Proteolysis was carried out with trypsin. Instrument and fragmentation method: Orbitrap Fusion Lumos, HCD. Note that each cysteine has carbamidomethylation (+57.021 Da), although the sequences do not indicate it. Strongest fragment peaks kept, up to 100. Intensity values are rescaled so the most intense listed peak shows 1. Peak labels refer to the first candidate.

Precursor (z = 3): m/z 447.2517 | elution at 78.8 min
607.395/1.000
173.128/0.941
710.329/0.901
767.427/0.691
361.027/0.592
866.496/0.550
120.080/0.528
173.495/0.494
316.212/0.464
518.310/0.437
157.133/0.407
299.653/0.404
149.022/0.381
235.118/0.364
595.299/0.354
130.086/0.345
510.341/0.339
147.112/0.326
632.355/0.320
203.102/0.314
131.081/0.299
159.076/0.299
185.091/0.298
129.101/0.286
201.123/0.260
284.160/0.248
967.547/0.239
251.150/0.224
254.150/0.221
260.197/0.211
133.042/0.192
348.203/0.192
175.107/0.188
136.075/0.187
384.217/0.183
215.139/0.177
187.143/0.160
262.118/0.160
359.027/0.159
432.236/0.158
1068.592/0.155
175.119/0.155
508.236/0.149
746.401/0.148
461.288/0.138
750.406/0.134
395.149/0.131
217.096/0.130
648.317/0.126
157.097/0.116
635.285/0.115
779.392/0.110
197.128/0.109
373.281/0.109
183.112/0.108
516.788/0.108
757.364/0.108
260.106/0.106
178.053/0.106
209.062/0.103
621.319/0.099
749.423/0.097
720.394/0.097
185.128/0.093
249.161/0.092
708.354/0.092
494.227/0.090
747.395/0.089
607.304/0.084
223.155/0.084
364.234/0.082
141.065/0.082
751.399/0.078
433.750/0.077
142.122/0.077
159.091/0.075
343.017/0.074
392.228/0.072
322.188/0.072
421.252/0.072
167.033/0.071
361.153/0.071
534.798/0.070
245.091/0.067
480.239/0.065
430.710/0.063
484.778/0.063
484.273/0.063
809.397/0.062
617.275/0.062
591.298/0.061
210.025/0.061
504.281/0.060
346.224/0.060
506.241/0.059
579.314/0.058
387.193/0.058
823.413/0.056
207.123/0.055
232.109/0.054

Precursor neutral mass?
The neutral mass is 1338.733 Da, from (m/z − 1.00728) × 3.

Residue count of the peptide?
The peptide is 12 residues long.

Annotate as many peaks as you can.
y1 +K = 147.112, y2 +I = 260.197, y3 +I = 373.281, y3++ = 187.143, y4 +H = 510.341, y5 +P = 607.395, y6 +C = 767.427, y6++ = 384.217, y7 +V = 866.496, y7++ = 433.750, y8 +T = 967.547, y8++ = 484.273, y9 +T = 1068.592, y9++ = 534.798, b2 +AS = 159.076, y1-H2O = 129.101, y1-NH3 = 130.086, y6-NH3 = 750.406, b2-H2O = 141.065, b3-H2O = 254.150, a2 = 131.081, internal-PHI = 348.203, internal-TVC = 361.153, internal-HII = 364.234, internal-CPH = 395.149, internal-PHII = 461.288, internal-CPHI = 508.236, imm C(cam) = 133.042, y8++ 13C = 484.778

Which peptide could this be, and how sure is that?
ASITTVCPHIIK (confidence 99%)